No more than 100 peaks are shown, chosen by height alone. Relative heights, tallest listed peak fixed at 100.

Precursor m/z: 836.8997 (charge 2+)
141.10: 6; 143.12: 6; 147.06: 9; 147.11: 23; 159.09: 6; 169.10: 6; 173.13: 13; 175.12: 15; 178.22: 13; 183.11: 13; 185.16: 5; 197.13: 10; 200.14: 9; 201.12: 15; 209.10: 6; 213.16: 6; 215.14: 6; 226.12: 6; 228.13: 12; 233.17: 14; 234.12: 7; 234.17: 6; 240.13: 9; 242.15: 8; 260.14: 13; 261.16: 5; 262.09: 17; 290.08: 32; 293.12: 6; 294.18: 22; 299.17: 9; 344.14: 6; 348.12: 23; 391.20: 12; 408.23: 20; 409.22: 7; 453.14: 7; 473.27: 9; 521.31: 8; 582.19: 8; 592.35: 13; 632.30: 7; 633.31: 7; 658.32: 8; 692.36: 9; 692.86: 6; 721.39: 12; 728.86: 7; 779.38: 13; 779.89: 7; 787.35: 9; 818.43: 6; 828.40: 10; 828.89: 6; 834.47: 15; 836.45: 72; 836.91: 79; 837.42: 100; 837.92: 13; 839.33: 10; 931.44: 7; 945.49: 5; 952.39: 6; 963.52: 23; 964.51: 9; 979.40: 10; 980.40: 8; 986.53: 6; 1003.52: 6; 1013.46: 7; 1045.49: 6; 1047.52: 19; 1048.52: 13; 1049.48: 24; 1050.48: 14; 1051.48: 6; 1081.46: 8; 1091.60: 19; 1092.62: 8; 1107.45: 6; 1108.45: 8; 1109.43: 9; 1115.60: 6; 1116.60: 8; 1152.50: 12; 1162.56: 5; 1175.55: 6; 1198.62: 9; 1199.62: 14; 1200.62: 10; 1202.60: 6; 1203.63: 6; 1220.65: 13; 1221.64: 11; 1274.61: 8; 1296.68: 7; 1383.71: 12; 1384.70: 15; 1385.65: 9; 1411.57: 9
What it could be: unknown
Measured neutral mass: 1671.785 Da

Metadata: Taxonomy: Homo sapiens. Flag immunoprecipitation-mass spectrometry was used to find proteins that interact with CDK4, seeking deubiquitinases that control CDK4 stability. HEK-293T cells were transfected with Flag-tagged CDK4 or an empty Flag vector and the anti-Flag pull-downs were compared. Conditions of this sample: strain: HEK-293T; material: cells; genotype: Flag empty vector; treatment: anti-Flag immunoprecipitation; time: 48 h after transfection; extract: Flag M2-agarose pull-down, SDS-PAGE. Digestion: trypsin. Acquisition: HCD on Orbitrap Fusion Lumos.